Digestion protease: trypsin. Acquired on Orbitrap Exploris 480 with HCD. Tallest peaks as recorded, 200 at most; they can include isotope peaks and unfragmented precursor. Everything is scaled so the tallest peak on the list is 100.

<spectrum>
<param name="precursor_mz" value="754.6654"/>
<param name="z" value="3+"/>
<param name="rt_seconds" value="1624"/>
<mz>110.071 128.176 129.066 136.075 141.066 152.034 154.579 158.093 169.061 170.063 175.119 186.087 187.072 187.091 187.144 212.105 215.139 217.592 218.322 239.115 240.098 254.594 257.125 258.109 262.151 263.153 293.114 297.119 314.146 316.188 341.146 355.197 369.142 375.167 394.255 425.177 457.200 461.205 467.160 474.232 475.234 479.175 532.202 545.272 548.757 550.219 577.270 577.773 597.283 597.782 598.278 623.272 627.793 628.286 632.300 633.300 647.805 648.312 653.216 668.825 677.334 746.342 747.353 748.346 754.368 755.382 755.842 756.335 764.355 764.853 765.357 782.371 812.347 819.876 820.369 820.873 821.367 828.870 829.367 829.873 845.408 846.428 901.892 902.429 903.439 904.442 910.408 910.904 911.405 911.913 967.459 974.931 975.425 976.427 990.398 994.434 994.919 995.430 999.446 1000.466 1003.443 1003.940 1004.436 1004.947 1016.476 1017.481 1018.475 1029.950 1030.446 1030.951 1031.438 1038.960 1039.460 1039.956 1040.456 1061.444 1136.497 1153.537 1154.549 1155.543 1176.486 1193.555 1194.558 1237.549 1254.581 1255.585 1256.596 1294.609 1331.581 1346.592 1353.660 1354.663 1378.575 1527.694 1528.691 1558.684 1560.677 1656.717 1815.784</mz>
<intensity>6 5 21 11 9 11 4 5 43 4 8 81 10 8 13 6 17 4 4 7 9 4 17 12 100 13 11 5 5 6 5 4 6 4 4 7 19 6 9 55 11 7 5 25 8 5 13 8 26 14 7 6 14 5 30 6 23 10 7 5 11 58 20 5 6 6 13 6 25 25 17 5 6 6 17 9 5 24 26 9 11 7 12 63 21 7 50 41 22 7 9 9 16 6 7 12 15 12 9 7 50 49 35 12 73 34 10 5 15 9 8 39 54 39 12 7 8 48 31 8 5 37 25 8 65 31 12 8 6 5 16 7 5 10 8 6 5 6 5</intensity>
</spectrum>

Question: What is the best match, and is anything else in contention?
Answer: GQAGEYEC[Propionamide]VTHNGVNSAPDSR
Match probability: 90%

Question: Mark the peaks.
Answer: 110.071 [imm(H)], 129.066 [internal-AG], 136.075 [imm(Y)], 158.093 [a2], 169.061 [b2-17], 170.063 [b2-17 isotope], 175.119 [y1], 186.087 [b2], 187.072 [internal-GE], 187.091 [b2 isotope], 239.115 [b3-18], 240.098 [b3-17], 257.125 [b3], 258.109 [internal-AGE], 262.151 [y2], 263.153 [y2 isotope], 293.114 [internal-EY], 297.119 [b4-17], 314.146 [b4], 375.167 [internal-C[Propionamide]VT], 425.177 [b5-18], 457.200 [y4-17], 467.160 [internal-YEC[Propionamide]], 474.232 [y4], 475.234 [y4 isotope], 479.175 [internal-GEYE], 545.272 [y5], 577.270 [y11(2+)], 577.773 [y11(2+) isotope], 627.793 [y12(2+)], 632.300 [y6], 633.300 [y6 isotope], 668.825 [y13-17(2+)], 677.334 [y13(2+)], 746.342 [y7], 764.355 [y14(2+)], 764.853 [y14(2+) isotope], 765.357 [y14(2+) 2nd isotope], 819.876 [y15-18(2+)], 820.369 [y15-17(2+)], 820.873 [y15-17(2+) isotope], 821.367 [y15-17(2+) 2nd isotope], 828.870 [y15(2+)], 829.367 [y15(2+) isotope], 829.873 [y15(2+) 2nd isotope], 845.408 [y8], 901.892 [y16-17(2+)], 902.429 [y9], 903.439 [y9 isotope], 904.442 [y9 2nd isotope], 910.408 [y16(2+)], 910.904 [y16(2+) isotope], 911.405 [y16(2+) 2nd isotope], 911.913 [y16(2+) 3rd isotope], 974.931 [y17(2+)], 975.425 [y17(2+) isotope], 990.398 [b9-18], 994.434 [y18-18(2+)], 994.919 [y18-17(2+)], 999.446 [y10-17], 1003.443 [y18(2+)], 1003.940 [y18(2+) isotope], 1004.436 [y18(2+) 2nd isotope], 1004.947 [y18(2+) 3rd isotope], 1016.476 [y10], 1017.481 [y10 isotope], 1029.950 [y19-18(2+)], 1030.446 [y19-17(2+)], 1030.951 [y19-17(2+) isotope], 1038.960 [y19(2+)], 1039.460 [y19(2+) isotope], 1039.956 [y19(2+) 2nd isotope], 1040.456 [y19(2+) 3rd isotope], 1136.497 [y11-17], 1153.537 [y11], 1154.549 [y11 isotope], 1155.543 [y11 2nd isotope], 1237.549 [y12-17], 1254.581 [y12], 1255.585 [y12 isotope], 1256.596 [y12 2nd isotope], 1353.660 [y13], 1354.663 [y13 isotope], 1527.694 [y14], 1528.691 [y14 isotope], 1656.717 [y15]

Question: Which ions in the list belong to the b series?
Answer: b2, b3 and b4.

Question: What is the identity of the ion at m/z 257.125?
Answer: That's b3 at m/z 257.125, in other words the first 3 residues (GQA), charge 1+.